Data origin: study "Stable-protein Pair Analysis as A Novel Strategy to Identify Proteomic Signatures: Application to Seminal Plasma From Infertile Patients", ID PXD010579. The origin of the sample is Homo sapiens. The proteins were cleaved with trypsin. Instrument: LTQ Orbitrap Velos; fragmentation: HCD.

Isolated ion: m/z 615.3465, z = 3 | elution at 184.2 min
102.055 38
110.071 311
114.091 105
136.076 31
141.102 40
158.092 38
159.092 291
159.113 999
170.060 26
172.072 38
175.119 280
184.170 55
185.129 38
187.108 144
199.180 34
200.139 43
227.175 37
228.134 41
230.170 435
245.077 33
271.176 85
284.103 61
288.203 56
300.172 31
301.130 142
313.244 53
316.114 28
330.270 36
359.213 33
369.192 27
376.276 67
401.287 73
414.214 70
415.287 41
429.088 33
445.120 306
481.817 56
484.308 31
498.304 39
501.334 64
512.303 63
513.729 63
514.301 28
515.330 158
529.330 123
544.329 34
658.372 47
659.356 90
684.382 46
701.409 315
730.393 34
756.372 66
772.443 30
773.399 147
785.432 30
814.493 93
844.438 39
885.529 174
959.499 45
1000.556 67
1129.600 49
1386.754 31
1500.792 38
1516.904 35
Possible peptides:
1. SVNGK[+229.1629]EDAIWNLLR (99%)
Modified residues: a TMT 6/10/11-plex tag on K5; Error: +1.2 ppm; Bond coverage: 11 of 13; From protein: Lactotransferrin (LTF, P02788); Neutral mass: 1843.018 Da; Order not shown by the fragments: S1-V2, G4-K5
Identified fragments: 175.12 y1, 288.20 y2, 401.29 y3, 515.33 y4, 701.41 y5, 814.49 y6, 885.53 y7, 1000.56 y8, 1129.60 y9, 772.44 y11(2+), 187.11 b2, 959.50 b7, 158.09 y1-NH3, 271.18 y2-NH3, 498.30 y4-NH3, 684.38 y5-NH3, 159.11 a2, 172.07 NG internal, 185.13 AI internal, 199.18 LL-CO internal, 200.14 NL-CO internal, 227.18 LL internal, 228.13 NL internal, 245.08 ED internal, 300.17 IW internal, 301.13 WN internal, 316.11 EDA internal, 414.21 IWN internal, 415.29 GK[+229.1629] internal, 529.33 NGK[+229.1629] internal, 544.33 GK[+229.1629]E internal, 658.37 NGK[+229.1629]E internal, 659.36 GK[+229.1629]ED internal, 102.06 imm(E), 159.09 imm(W), 230.17 tag ion